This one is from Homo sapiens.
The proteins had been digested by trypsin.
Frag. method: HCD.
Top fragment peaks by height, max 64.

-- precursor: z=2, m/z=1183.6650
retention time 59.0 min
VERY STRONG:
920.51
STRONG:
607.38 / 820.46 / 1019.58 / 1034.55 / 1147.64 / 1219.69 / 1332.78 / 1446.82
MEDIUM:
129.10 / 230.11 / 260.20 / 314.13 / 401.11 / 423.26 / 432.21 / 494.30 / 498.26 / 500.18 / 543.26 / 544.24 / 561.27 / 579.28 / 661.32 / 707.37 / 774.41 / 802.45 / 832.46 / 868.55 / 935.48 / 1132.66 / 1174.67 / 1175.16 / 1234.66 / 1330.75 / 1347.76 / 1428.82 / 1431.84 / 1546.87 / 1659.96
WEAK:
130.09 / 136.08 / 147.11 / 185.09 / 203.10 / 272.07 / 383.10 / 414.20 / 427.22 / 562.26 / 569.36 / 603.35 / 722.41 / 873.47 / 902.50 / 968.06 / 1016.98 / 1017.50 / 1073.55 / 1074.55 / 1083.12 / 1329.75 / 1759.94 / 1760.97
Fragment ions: 147.11: y1 | 260.20: y2 | 423.26: y3 | 494.30: y4 | 607.38: y5 | 722.41: y6 | 920.51: y8 | 1019.58: y9 | 1132.66: y10 | 1219.69: y11 | 1332.78: y12 | 1431.84: y13 | 1546.87: y14 | 1659.96: y15 | 968.06: y17^2 | 203.10: b2 | 432.21: b4 | 579.28: b5 | 707.37: b6 | 820.46: b7 | 935.48: b8 | 1034.55: b9 | 1147.64: b10 | 1234.66: b11 | 1347.76: b12 | 1446.82: b13 | 1759.94: b16 | 129.10: y1-H2O | 130.09: y1-NH3 | 902.50: y8-H2O | 185.09: b2-H2O | 414.20: b4-H2O | 561.27: b5-H2O | 802.45: b7-H2O | 1329.75: b12-H2O | 1428.82: b13-H2O | 1174.67: prec-H2O^2 | 1175.16: prec-NH3^2 | 230.11: int TQ | 314.13: int PTD | 427.22: int PTDL | 498.26: int PTDLA | 661.32: int PTDLAY | 136.08: Y immonium | 1330.75: b12-H2O 13C
Rank 1: TTTQFKLDVLSLVPTDLAYLK
How sure: very high
Chemical formula: C110H180N24O33
Matched intensity: 88%
Backbone bonds with an ion: 17 of 20
Order not fixed by the main ion series: T3-Q4, P14-T15